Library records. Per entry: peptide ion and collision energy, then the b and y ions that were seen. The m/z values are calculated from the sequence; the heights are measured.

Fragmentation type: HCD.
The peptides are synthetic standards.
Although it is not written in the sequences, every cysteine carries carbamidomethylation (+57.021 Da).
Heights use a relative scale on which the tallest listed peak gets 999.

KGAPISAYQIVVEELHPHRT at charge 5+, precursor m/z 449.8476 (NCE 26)
MZ 559.291, I 999, ann y9++; MZ 510.278, I 579, ann y4; MZ 354.214, I 539, ann b4; MZ 608.825, I 460, ann y10++; MZ 665.367, I 330, ann y11++; MZ 509.757, I 320, ann y8++; MZ 625.367, I 220, ann b7; MZ 467.298, I 210, ann b5
MZ 257.161, I 190, ann b3; MZ 916.489, I 140, ann b9; MZ 647.337, I 110, ann y5; MZ 729.397, I 110, ann y12++; MZ 458.748, I 100, ann b9++; MZ 788.430, I 90, ann b8; MZ 394.719, I 80, ann b8++; MZ 445.236, I 80, ann y7++
MZ 540.955, I 70, ann y13+++; MZ 810.928, I 70, ann y13++; MZ 207.116, I 50, ann y3++; MZ 380.714, I 50, ann y6++; MZ 554.330, I 50, ann b6; MZ 373.196, I 40, ann y9+++; MZ 443.914, I 40, ann y11+++; MZ 276.167, I 30, ann y2
MZ 277.668, I 30, ann b6++; MZ 324.172, I 30, ann y5++; MZ 760.421, I 30, ann y6; MZ 889.464, I 30, ann y7; MZ 120.066, I 20, ann y1; MZ 255.643, I 20, ann y4++; MZ 313.187, I 20, ann b7++; MZ 413.226, I 20, ann y3
MZ 515.290, I 20, ann b10++; MZ 1029.573, I 20, ann b10; MZ 406.219, I 10, ann y10+++; MZ 1117.575, I 10, ann y9

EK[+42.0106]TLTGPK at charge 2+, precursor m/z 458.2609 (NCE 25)
MZ 616.366, I 999, ann y6; MZ 402.235, I 370, ann y4; MZ 301.187, I 290, ann y3; MZ 515.319, I 270, ann y5; MZ 300.155, I 70, ann b2; MZ 393.740, I 70, ann y7++; MZ 244.166, I 60, ann y2; MZ 147.113, I 20, ann y1
MZ 786.472, I 20, ann y7; MZ 401.203, I 10, ann b3

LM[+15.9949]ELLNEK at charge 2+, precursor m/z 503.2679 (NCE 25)
MZ 745.409, I 999, ann y6; MZ 261.127, I 539, ann b2; MZ 446.726, I 390, ann y7++; MZ 892.444, I 240, ann y7; MZ 616.366, I 200, ann y5; MZ 390.169, I 190, ann b3; MZ 390.198, I 180, ann y3; MZ 147.113, I 70, ann y1
MZ 276.155, I 60, ann y2; MZ 730.380, I 10, ann b6; MZ 859.423, I 10, ann b7

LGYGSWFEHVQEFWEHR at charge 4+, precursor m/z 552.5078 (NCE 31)
MZ 937.424, I 999, ann y14++; MZ 772.357, I 724, ann y11++; MZ 627.300, I 487, ann y4; MZ 865.397, I 475, ann y12++; MZ 312.178, I 450, ann y2; MZ 634.302, I 437, ann y9++; MZ 441.220, I 387, ann y3; MZ 1031.469, I 387, ann y7
MZ 171.113, I 300, ann b2; MZ 908.913, I 300, ann y13++; MZ 774.368, I 262, ann y5; MZ 698.823, I 250, ann y10++; MZ 903.411, I 237, ann y6; MZ 1130.538, I 212, ann y8; MZ 175.119, I 187, ann y1; MZ 387.688, I 112, ann y5++
MZ 625.285, I 100, ann y14+++; MZ 1267.597, I 100, ann y9; MZ 314.154, I 75, ann y4++; MZ 565.773, I 62, ann y8++; MZ 577.267, I 62, ann y12+++; MZ 606.278, I 62, ann y13+++; MZ 156.593, I 37, ann y2++; MZ 423.204, I 37, ann y9+++
MZ 515.241, I 37, ann y11+++; MZ 679.639, I 37, ann y15+++; MZ 1396.639, I 37, ann y10; MZ 466.218, I 25, ann y10+++; MZ 717.328, I 25, ann b12++; MZ 1433.648, I 25, ann b12; MZ 391.198, I 12, ann b4; MZ 516.238, I 12, ann y7++
MZ 940.420, I 12, ann b8